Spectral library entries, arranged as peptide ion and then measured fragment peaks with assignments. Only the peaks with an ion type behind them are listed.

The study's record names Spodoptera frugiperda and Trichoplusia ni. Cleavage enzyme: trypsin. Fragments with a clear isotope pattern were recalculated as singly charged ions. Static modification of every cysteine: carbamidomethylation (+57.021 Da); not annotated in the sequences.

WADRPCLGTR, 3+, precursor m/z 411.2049
112.087 50 imm R-NH3
158.093 98 y1-NH3
159.077 35 int GT
159.092 490 imm W
175.119 213 y1
187.071 37 int AD
258.091 30 int PC
333.188 132 y3
446.272 66 y4
514.258 47 y9-H2O 2+
606.301 50 y5
685.339 142 y6-H2O
703.355 410 y6
842.429 105 y7-NH3
859.457 457 y7
957.462 32 y8-NH3
974.484 168 y8
1045.521 999 y9
Reliability: secure, 99%

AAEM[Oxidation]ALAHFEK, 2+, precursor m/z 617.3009
110.072 396 imm H
115.087 439 a2
120.081 999 imm F
129.102 746 y1-H2O
130.086 418 y1-NH3
143.082 419 b2
147.113 802 y1
272.124 151 b3
423.224 211 y3
560.283 237 y4
631.317 269 y5
744.402 198 y6
815.444 286 y7
898.480 151 y8-CH4SO
1073.504 115 y9-H2O
Reliability: secure, 99%